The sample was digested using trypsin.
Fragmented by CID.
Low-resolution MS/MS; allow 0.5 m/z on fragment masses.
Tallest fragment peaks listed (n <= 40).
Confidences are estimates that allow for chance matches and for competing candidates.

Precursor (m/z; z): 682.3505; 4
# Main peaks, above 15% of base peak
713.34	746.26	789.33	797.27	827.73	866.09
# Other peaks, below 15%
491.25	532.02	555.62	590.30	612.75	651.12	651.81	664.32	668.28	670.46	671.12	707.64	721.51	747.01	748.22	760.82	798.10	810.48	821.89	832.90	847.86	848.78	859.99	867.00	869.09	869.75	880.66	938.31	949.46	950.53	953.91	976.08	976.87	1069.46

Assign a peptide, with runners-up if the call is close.
1) MDDEVWDVLEEVIR[Label:13C(6)15N(4)]EHPVLLNR[Label:13C(6)15N(4)]: highly likely

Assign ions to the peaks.
b5	590.30
y17^3	713.34
y6	721.51
y18^3	746.26
y19^3	789.33
y20^3	827.73
y21^3	866.09
y16^2	976.08

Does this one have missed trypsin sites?
Missed cleavages: none.